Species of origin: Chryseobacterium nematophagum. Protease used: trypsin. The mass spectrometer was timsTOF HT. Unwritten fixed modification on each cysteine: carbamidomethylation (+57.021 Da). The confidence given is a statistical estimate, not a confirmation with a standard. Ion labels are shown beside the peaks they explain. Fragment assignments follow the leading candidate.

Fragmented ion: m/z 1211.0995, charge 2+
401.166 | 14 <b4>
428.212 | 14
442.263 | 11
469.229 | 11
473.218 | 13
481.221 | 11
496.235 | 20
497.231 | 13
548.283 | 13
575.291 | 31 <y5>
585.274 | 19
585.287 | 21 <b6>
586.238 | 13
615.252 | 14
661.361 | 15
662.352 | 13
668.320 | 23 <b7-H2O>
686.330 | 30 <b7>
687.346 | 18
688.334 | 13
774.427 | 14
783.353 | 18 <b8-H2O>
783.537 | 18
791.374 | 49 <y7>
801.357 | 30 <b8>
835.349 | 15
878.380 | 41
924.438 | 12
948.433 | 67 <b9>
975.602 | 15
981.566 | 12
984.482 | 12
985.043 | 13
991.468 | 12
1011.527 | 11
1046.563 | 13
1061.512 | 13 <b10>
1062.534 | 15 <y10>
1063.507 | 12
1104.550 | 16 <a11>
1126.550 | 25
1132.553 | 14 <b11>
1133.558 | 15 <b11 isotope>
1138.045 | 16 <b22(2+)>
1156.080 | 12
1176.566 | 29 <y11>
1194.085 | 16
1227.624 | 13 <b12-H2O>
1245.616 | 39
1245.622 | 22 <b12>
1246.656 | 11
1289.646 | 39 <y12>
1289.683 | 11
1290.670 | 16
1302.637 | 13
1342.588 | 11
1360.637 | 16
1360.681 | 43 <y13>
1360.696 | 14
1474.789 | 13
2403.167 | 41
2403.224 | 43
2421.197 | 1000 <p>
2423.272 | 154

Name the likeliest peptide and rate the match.
LGDDAITDFLAINLASTDYAGHK (99%)

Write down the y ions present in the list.
y5, y7, y10, y11, y12 and y13.